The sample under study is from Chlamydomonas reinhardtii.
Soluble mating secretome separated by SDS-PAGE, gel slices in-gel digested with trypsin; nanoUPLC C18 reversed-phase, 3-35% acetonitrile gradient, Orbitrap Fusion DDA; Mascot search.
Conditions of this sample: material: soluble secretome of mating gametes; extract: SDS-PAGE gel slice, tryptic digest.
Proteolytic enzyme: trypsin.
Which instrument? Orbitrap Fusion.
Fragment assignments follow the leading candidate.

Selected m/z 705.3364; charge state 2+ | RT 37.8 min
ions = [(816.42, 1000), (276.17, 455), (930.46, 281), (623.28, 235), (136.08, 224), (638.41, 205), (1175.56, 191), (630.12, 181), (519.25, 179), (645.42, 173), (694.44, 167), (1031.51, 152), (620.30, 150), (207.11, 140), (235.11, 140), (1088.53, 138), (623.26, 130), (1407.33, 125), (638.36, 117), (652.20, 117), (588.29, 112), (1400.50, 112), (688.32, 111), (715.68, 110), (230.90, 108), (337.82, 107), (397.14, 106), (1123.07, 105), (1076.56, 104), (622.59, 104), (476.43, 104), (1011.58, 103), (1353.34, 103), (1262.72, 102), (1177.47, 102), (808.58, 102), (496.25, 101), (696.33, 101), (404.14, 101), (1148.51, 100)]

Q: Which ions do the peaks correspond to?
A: 816.42 [y8], 276.17 [y2], 930.46 [y9], 136.08 [imm. Y], 1175.56 [y12], 519.25 [y5], 1031.51 [y10], 620.30 [y6], 207.11 [a2], 235.11 [b2], 1088.53 [y11], 588.29 [y12++], 696.33 [precursor-H2O++]

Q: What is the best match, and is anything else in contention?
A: YASGTNPVTGADTR
Reliability: 99%

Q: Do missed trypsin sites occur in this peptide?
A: None present.